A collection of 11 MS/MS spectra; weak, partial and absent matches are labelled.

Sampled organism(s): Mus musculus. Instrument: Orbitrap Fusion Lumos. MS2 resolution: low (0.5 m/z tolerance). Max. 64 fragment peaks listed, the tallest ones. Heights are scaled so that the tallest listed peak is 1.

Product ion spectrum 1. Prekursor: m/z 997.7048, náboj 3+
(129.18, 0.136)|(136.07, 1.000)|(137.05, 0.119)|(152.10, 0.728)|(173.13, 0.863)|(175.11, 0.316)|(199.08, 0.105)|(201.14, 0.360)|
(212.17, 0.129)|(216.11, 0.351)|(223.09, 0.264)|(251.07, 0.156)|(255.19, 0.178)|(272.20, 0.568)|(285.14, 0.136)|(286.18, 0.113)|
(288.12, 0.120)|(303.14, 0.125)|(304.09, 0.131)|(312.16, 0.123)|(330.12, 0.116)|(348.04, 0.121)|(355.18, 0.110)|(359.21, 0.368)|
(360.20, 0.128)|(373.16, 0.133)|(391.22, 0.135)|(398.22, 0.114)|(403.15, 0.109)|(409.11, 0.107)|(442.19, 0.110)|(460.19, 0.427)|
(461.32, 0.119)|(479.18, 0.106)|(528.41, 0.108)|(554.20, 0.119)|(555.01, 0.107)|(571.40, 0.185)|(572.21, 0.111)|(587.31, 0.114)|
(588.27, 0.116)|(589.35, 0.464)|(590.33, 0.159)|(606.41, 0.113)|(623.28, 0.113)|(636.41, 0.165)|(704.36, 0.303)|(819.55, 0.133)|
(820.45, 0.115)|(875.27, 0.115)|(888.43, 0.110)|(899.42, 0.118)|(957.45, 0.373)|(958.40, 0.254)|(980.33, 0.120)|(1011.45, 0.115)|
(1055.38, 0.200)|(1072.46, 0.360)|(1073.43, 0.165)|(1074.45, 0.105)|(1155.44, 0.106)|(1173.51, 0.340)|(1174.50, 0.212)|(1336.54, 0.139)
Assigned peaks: no ion series assigned
Sequences that fit: no reliable match
Precursor neutral mass: 2990.093 Da

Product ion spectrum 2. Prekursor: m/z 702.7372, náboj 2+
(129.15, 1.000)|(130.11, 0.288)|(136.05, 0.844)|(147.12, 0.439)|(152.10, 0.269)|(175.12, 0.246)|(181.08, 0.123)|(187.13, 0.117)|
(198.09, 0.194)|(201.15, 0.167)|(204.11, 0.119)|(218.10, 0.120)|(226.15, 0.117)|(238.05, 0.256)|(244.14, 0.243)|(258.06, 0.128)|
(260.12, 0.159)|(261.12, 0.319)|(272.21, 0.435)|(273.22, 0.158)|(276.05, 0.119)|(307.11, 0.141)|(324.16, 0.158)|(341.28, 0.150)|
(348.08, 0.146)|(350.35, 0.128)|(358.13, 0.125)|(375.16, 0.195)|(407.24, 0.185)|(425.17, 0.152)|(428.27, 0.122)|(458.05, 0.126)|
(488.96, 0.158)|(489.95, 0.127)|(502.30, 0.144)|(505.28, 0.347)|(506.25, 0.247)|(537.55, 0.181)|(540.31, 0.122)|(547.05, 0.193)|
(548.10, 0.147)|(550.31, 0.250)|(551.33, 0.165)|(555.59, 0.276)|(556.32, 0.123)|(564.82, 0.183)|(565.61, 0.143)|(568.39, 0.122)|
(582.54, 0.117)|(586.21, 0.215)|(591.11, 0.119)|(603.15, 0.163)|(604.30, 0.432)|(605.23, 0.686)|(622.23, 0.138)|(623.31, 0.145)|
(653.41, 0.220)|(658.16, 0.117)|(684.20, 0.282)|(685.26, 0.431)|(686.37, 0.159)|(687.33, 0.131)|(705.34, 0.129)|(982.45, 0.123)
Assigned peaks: [(147.12, "y1+"), (204.11, "y2+"), (261.12, "y3+"), (375.16, "y4+"), (129.15, "y1-H2O+"), (187.13, "y2-NH3+"), (244.14, "y3-NH3+"), (358.13, "y4-NH3+"), (198.09, "b2-H3PO4+"), (603.15, "b5-H3PO4+"), (684.20, "b5-NH3+")]
Sequences that fit:
1. KS[Phospho]S[Phospho]GT[Phospho]PTMNGGK (0.80)
2. KS[Phospho]SGT[Phospho]PT[Phospho]MNGGK (0.10)
3. KS[Phospho]S[Phospho]GTPT[Phospho]MNGGK (0.05)
The site of the modification is ambiguous.
Precursor neutral mass: 1403.460 Da

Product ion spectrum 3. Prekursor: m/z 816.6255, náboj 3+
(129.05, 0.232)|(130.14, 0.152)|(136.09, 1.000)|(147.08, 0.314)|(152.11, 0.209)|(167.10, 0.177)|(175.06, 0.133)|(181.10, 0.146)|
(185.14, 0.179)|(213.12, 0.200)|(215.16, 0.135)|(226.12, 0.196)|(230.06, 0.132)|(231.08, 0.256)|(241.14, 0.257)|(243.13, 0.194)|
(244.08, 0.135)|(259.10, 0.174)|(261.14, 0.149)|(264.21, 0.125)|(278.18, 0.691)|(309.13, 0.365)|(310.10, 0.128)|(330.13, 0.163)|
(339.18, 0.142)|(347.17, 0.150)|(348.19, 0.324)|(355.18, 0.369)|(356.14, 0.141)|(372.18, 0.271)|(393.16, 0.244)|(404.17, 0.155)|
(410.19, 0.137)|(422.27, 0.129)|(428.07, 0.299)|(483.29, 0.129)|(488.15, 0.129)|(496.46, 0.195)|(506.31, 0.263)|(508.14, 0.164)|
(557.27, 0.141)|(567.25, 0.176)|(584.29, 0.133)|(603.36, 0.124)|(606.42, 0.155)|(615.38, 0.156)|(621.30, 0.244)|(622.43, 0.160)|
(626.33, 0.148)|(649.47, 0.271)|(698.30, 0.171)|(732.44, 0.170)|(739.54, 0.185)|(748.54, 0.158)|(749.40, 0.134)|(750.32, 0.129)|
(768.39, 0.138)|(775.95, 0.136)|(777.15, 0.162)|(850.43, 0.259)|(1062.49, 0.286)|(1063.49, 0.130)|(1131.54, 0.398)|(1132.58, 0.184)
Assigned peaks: [(147.08, "y1+"), (278.18, "y2+"), (393.16, "y3+"), (506.31, "y4+"), (621.30, "y5+"), (749.40, "y6+"), (850.43, "y7+"), (615.38, "y10++"), (259.10, "b2+"), (261.14, "y2-NH3+"), (1131.54, "y10-H3PO4+"), (241.14, "b2-H2O+"), (355.18, "b3-H2O+"), (584.29, "b5-H2O+"), (231.08, "a2+"), (483.29, "y8++ or b4-H2O+")]
Sequences that fit:
1. EENQTGPT[Phospho]TT[Phospho]PS[Phospho]DTQDLDMK (0.30)
2. EENQTGPTT[Phospho]T[Phospho]PS[Phospho]DTQDLDMK (0.15)
3. EENQT[Phospho]GPTTT[Phospho]PS[Phospho]DTQDLDMK (0.15)
4. EENQTGPT[Phospho]T[Phospho]TPS[Phospho]DTQDLDMK (0.10)
The site of the modification is ambiguous.
Precursor neutral mass: 2446.855 Da

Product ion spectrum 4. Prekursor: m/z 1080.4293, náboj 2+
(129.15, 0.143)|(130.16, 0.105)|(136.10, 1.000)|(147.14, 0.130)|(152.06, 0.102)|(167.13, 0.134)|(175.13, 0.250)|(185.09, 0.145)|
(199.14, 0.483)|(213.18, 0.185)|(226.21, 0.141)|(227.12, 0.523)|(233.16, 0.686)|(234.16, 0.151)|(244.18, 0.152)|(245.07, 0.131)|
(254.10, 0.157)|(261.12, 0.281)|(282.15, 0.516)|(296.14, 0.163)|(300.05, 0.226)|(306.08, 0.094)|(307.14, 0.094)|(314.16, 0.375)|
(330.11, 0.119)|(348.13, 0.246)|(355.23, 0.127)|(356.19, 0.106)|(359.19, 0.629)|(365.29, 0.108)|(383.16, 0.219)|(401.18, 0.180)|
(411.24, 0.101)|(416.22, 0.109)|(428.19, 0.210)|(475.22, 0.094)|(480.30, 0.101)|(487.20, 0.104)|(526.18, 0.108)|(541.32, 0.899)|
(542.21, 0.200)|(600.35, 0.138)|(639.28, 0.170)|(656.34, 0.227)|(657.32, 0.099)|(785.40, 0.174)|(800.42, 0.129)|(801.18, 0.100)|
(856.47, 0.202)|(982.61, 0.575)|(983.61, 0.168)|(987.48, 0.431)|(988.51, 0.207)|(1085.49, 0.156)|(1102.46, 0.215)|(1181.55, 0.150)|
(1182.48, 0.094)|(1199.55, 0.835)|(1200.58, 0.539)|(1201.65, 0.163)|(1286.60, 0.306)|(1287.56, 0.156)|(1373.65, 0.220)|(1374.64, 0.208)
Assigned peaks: [(359.19, "y3+"), (526.18, "y4+"), (639.28, "y5+"), (1085.49, "y9+"), (300.05, "b3+"), (244.18, "y2-H2O+"), (428.19, "y4-H3PO4+"), (541.32, "y5-H3PO4+"), (656.34, "y6-H3PO4+"), (785.40, "y7-H3PO4+"), (856.47, "y8-H3PO4+"), (987.48, "y9-H3PO4+"), (1102.46, "y10-H3PO4+"), (1199.55, "y11-H3PO4+"), (1286.60, "y12-H3PO4+"), (1373.65, "y13-H3PO4+"), (185.09, "b2-H2O+"), (282.15, "b3-H2O+"), (175.13, "y1+ or a2+"), (136.10, "imm Y"), (657.32, "y6-H3PO4+ 13C"), (988.51, "y9-H3PO4+ 13C"), (1287.56, "y12-H3PO4+ 13C"), (1374.64, "y13-H3PO4+ 13C")]
Sequences that fit:
1. DSPYPESSPDMAEDLS[Phospho]PSR (0.98)
Share of listed intensity explained: 49%; Precursor neutral mass: 2158.844 Da

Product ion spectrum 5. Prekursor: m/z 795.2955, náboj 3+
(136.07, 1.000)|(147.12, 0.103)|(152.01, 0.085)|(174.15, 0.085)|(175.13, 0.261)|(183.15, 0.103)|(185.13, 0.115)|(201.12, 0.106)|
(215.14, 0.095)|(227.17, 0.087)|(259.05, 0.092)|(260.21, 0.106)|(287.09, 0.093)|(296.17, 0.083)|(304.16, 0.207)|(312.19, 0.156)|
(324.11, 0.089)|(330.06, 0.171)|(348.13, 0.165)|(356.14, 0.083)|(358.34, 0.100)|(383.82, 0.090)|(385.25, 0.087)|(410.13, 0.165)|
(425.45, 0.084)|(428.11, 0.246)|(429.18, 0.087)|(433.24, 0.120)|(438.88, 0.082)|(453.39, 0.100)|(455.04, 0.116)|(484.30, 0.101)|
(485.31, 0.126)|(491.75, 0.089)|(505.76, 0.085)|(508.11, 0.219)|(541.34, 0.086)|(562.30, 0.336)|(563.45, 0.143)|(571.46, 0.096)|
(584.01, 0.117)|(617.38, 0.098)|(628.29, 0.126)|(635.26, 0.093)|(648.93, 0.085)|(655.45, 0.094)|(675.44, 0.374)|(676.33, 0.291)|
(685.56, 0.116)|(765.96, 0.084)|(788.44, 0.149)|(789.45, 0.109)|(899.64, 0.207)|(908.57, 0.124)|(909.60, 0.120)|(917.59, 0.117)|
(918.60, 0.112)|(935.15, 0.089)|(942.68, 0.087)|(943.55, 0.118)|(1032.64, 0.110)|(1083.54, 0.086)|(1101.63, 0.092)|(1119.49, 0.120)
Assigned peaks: [(175.13, "y1+"), (304.16, "y2+"), (433.24, "y3+"), (562.30, "y4+"), (675.44, "y5+"), (788.44, "y6+"), (917.59, "y7+"), (1032.64, "y8+"), (1119.49, "y9+"), (227.17, "b2-H2O+"), (563.45, "y4+ 13C")]
Sequences that fit:
1. MLDPS[Phospho]SS[Phospho]EEESDEILEEER (0.40)
2. MLDPSS[Phospho]S[Phospho]EEESDEILEEER (0.30)
3. MLDPS[Phospho]S[Phospho]SEEESDEILEEER (0.20)
The site of the modification is ambiguous.
Precursor neutral mass: 2382.865 Da

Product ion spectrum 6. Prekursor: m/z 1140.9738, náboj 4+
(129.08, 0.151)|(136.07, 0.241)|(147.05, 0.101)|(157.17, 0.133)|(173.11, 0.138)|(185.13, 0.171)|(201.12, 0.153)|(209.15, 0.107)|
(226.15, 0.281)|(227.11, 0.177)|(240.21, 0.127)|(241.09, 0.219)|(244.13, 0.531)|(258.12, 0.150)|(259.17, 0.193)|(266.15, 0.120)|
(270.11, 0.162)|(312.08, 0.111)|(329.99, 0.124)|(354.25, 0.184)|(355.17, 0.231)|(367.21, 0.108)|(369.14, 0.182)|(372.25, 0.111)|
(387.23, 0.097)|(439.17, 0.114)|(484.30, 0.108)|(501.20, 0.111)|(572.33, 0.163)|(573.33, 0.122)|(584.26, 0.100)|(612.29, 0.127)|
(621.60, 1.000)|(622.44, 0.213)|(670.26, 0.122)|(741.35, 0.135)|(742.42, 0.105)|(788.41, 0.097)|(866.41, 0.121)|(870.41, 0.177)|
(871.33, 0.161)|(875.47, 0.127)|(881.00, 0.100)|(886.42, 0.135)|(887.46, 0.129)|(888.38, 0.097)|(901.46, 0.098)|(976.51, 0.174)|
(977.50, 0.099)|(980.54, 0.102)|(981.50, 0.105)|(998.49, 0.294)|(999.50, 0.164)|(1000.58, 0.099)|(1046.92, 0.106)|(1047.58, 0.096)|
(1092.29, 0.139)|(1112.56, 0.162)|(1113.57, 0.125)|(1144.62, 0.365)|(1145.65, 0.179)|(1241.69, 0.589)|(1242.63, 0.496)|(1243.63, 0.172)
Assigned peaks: no ion series assigned
Sequences that fit: no reliable match
Precursor neutral mass: 4559.866 Da

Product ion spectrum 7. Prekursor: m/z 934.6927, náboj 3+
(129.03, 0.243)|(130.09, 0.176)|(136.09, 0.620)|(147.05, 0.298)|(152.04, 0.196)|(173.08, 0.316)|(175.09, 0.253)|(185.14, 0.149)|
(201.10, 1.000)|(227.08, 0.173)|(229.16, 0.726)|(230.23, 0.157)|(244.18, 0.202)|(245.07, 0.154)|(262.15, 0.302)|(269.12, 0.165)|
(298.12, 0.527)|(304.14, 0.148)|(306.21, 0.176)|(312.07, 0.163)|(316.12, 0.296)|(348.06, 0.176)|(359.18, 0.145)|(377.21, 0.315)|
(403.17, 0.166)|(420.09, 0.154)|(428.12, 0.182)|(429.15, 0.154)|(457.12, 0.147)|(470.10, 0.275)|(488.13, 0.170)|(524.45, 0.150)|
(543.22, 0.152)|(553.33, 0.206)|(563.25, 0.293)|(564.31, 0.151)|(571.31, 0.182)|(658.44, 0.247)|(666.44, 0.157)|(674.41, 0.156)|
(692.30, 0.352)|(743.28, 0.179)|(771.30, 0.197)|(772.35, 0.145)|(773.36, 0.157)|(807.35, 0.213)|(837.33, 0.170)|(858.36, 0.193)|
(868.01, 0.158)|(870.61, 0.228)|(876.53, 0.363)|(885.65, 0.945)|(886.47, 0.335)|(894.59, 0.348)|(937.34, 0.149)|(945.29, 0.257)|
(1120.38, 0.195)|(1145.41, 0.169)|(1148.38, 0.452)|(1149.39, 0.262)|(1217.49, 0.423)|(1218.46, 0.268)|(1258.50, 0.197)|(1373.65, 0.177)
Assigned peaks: [(147.05, "y1+"), (262.15, "y2+"), (377.21, "y3+"), (563.25, "y5+"), (692.30, "y6+"), (807.35, "y7+"), (658.44, "y11++"), (858.36, "y24+++"), (229.16, "b2+"), (316.12, "b3+"), (1258.50, "b13+"), (1373.65, "b14+"), (1148.38, "b22++"), (129.03, "y1-H2O+"), (244.18, "y2-H2O+"), (359.18, "y3-H2O+"), (1120.38, "y10-H3PO4+"), (1217.49, "y11-H3PO4+"), (298.12, "b3-H2O+"), (201.10, "a2+")]
Sequences that fit:
1. VESLSDGSSHMAGDLPS[Phospho]DEDEGEDDK picked at isotope +1 (0.98)
Share of listed intensity explained: 41%; Precursor neutral mass: 2801.056 Da (M+1 peak)

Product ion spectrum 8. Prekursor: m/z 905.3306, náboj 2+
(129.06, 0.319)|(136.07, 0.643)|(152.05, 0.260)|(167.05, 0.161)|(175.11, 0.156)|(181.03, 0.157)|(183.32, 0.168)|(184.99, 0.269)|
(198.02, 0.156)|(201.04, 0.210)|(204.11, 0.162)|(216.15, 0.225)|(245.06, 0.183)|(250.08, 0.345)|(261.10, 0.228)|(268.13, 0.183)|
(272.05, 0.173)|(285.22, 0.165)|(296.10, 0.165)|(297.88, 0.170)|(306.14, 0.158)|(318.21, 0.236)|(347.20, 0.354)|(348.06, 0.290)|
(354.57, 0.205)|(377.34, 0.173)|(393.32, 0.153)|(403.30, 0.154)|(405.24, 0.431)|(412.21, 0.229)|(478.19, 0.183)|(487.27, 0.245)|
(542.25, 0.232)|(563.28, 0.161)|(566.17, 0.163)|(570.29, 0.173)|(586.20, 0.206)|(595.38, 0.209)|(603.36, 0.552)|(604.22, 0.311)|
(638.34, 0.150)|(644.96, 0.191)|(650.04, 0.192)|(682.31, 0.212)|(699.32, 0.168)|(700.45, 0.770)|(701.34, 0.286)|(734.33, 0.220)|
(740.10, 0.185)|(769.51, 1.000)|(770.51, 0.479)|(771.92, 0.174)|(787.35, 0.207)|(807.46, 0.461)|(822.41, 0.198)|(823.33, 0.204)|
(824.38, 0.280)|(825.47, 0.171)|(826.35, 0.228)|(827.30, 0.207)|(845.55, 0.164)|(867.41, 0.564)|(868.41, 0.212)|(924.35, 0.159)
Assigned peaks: [(204.11, "y2+"), (261.10, "y3+"), (318.21, "y4+"), (405.24, "y5+"), (603.36, "y7+"), (867.41, "y9+"), (296.10, "b2+"), (129.06, "y1-H2O+"), (769.51, "y9-H3PO4+"), (285.22, "b3-H3PO4+"), (487.27, "b5-H3PO4+"), (268.13, "a2+"), (787.35, "a7+"), (770.51, "y9-H3PO4+ 13C"), (868.41, "y9+ 13C")]
Sequences that fit:
1. S[Phospho]QSSDTEQPS[Phospho]PTSGGGK (0.55)
2. SQS[Phospho]SDTEQPS[Phospho]PTSGGGK (0.20)
3. SQSS[Phospho]DTEQPS[Phospho]PTSGGGK (0.10)
4. SQSSDT[Phospho]EQPS[Phospho]PTSGGGK (0.05)
The site of the modification is ambiguous.
Precursor neutral mass: 1808.647 Da

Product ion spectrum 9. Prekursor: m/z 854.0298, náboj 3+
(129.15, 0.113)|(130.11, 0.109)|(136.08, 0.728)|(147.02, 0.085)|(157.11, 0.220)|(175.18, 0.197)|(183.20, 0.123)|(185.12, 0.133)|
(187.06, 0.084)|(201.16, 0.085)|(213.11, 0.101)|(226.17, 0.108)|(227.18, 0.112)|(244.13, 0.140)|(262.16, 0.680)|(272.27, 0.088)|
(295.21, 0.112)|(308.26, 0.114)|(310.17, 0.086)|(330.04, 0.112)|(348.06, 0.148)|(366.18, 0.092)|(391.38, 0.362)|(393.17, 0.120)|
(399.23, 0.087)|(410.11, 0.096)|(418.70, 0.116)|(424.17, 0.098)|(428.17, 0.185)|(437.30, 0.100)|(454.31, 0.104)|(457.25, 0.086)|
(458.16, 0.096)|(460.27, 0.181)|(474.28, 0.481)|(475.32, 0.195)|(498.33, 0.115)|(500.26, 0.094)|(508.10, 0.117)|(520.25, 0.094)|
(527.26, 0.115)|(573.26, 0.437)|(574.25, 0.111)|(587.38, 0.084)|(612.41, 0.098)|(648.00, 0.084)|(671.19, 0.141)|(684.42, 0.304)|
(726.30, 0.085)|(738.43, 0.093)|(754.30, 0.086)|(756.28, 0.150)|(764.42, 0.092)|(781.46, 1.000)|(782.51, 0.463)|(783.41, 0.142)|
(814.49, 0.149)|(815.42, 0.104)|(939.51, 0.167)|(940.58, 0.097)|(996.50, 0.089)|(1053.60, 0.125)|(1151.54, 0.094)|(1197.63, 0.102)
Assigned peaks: no ion series assigned
Sequences that fit: no reliable match
Precursor neutral mass: 2559.068 Da

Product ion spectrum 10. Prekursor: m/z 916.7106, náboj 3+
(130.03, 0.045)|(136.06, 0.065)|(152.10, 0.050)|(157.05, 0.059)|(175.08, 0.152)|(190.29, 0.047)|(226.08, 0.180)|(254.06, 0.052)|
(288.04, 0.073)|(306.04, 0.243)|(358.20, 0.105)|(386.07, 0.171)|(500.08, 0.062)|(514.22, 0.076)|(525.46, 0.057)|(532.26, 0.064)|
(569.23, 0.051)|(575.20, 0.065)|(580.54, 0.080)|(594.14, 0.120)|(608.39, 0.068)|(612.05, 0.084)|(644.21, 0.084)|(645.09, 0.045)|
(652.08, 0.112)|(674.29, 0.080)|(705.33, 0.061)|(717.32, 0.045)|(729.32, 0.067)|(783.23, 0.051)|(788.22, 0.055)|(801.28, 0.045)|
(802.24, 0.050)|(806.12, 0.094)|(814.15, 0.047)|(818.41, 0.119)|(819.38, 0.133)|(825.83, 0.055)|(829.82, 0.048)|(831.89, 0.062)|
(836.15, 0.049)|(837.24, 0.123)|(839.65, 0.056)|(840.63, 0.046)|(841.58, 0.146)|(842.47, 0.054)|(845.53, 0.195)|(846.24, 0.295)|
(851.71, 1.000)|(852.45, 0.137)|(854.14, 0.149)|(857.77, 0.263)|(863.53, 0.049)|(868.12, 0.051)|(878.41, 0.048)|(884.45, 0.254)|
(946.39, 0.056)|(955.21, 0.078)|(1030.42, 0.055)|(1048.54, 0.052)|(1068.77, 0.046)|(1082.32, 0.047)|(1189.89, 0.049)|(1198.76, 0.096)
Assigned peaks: no ion series assigned
Sequences that fit: none found
Precursor neutral mass: 2747.110 Da

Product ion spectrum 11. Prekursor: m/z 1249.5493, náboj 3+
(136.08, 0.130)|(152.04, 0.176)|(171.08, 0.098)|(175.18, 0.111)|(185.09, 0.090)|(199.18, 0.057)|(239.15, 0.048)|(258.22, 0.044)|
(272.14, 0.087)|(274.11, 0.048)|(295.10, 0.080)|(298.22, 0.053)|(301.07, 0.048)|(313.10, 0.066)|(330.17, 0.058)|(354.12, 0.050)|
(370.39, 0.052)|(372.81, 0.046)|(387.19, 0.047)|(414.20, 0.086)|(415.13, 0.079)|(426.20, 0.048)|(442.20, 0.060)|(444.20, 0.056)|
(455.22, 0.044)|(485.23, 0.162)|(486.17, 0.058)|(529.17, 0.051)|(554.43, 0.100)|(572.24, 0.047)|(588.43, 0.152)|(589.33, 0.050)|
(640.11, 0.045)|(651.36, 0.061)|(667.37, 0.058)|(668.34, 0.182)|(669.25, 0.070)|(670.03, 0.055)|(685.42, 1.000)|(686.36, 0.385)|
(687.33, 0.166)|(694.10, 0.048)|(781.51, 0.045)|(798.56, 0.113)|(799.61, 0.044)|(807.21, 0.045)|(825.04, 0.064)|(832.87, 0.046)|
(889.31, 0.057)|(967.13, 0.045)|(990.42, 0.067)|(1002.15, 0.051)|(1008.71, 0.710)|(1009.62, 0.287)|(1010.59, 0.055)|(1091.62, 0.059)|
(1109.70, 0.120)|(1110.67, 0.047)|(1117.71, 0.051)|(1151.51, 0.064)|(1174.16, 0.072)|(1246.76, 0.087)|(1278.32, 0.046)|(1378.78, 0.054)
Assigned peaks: no ion series assigned
Sequences that fit: no confident match
Precursor neutral mass: 3745.626 Da